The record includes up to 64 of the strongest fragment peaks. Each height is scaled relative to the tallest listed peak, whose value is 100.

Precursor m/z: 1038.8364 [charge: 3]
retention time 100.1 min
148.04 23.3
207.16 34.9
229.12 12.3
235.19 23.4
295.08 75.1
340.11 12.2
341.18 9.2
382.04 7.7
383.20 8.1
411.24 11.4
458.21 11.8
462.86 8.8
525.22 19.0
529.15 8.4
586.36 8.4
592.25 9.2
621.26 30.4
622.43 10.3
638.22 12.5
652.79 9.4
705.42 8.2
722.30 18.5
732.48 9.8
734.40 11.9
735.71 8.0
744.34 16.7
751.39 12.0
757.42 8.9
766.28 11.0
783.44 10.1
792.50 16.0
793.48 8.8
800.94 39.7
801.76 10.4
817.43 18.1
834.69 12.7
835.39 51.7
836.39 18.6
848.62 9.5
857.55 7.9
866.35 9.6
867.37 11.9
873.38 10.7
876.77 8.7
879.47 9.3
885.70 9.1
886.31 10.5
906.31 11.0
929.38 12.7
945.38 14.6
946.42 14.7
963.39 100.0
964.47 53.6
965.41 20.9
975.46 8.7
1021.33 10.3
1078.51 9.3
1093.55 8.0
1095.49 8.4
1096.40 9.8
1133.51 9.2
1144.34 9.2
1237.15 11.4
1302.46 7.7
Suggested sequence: KDTIYTLQPNQANLIDVEETANNFSFE - 0.99
Error: +1.4 ppm | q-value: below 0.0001 | Taxon: Filifactor alocis | Precursor neutral mass: 3113.487 Da
Peak annotations:
* 148.04 = y1
* 295.08 = y2
* 382.04 = y3
* 458.21 = b4
* 529.15 = y4
* 621.26 = b5
* 622.43 = b5 M+1
* 722.30 = b6
* 744.34 = b13²⁺
* 800.94 = b14²⁺
* 817.43 = b7-H2O
* 835.39 = b7
* 836.39 = b7 M+1
* 848.62 = b15-H2O²⁺
* 857.55 = b15²⁺
* 929.38 = y8
* 945.38 = b8-H2O
* 946.42 = b8-NH3
* 963.39 = b8
* 1093.55 = b19²⁺
* 1144.34 = b20²⁺
* 1302.46 = b11

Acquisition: organism=Filifactor alocis. Plate-grown cells (FAA, anaerobic, 3 days) suspended in PBS, digested with PreOmics iST kit; nano-LC C18 (EASY-Spray) 110 min gradient, Orbitrap Fusion DDA, HCD ion trap MS/MS; pooled reference sample for Progenesis label-free quantification. Experimental condition: material: cells; medium: fastidious anaerobe agar; time: 3 days; extract: tryptic digest (PreOmics iST). Proteins were proteolysed with trypsin. Tandem mass spectra were obtained on Orbitrap Fusion by means of HCD fragmentation. Fragment m/z values are accurate only to about 0.5.